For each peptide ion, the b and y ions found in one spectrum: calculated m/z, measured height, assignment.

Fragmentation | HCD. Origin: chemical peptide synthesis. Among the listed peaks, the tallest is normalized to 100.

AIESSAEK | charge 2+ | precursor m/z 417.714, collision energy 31
147.11 17 y1
185.13 27 b2
276.16 15 y2
347.19 13 y3
434.22 10 y4
521.26 33 y5
650.30 100 y6
763.38 2 y7

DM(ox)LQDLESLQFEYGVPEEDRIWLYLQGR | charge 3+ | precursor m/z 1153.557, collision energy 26
175.12 4 y1
263.07 72 b2
360.20 6 y3
376.15 23 b3
504.21 15 b4
619.24 23 b5
724.89 4 y11^2
732.32 15 b6
837.93 100 y13^2
861.37 9 b7
887.47 6 y14^2
915.98 26 y15^2
935.51 4 y7
948.40 6 b8
997.51 30 y16^2
1061.48 4 b9
1062.03 15 y17^2
1199.59 26 y19^2
1204.69 4 y9
1256.14 9 y20^2
1299.65 40 y21^2
1364.17 36 y22^2
1420.72 15 y23^2
1478.23 23 y24^2
1542.26 9 y25^2
1598.80 6 y26^2

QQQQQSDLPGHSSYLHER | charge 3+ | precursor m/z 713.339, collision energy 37
175.12 33 y1
257.12 36 b2
304.16 11 y2
385.18 13 b3
441.22 20 y3
514.75 34 y8^2
543.26 16 y9^2
554.30 16 y4
591.79 84 y10^2
624.29 3 b11^2
648.33 15 y11^2
717.37 20 y5
749.36 9 y13^2
804.40 52 y6
891.43 96 y7
1028.49 16 y8
1085.51 27 y9
1182.57 100 y10
1295.65 10 y11